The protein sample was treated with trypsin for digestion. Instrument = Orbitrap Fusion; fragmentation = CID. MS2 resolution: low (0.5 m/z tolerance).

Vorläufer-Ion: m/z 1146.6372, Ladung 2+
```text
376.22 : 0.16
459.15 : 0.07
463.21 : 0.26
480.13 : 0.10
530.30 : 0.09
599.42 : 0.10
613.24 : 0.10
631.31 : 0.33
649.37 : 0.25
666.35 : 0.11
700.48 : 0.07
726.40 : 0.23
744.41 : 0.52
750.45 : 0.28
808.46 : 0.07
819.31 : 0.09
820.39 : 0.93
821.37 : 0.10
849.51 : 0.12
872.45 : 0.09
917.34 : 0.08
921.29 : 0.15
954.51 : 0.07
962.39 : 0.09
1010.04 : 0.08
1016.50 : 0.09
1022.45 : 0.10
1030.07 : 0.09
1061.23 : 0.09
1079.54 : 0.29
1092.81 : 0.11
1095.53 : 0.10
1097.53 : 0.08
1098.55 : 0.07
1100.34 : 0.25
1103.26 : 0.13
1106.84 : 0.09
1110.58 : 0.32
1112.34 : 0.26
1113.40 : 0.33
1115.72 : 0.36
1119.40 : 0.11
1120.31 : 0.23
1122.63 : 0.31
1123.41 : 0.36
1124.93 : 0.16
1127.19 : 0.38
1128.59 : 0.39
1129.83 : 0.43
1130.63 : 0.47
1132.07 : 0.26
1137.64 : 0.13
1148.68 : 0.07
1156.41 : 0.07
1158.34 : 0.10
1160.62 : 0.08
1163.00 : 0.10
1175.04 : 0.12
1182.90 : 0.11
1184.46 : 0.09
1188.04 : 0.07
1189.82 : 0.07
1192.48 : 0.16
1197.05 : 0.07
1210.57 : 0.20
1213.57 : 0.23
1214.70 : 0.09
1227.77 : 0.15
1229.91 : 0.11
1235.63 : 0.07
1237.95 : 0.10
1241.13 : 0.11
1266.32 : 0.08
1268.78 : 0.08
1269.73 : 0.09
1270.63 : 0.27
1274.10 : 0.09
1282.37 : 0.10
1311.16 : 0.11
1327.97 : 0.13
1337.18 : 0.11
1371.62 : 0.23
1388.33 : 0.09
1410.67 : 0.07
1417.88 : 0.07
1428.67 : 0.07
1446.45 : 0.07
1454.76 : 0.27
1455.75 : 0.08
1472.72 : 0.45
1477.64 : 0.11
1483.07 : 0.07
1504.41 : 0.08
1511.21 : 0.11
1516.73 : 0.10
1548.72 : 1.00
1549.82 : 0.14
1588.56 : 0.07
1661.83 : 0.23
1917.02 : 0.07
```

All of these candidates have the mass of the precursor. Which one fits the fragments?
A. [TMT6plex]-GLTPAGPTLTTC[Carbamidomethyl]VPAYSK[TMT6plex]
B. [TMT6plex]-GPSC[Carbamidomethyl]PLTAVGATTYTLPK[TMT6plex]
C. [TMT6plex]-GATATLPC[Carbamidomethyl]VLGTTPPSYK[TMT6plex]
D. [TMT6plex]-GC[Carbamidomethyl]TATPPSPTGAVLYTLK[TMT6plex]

(C)
The matched b and y ions number 4 for A, 8 for B, 20 for C and 4 for D.

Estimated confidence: confident
Fragment matches:
mz,ion
1548.72,y12
820.39,y5
744.41,b6
1472.72,b13
631.31,b5
1079.54,y8
1454.76,b13-H2O
1270.63,b11
1371.62,b12
1661.83,y13
1213.57,b10
726.40,b6-H2O
1192.48,y9
376.22,y1
1549.82,y12 M+1
1137.64,p-H2O++
613.24,b5-H2O
1022.45,y7
821.37,y5 M+1
1214.70,b10 M+1
530.30,b4
917.34,y15++
459.15,b3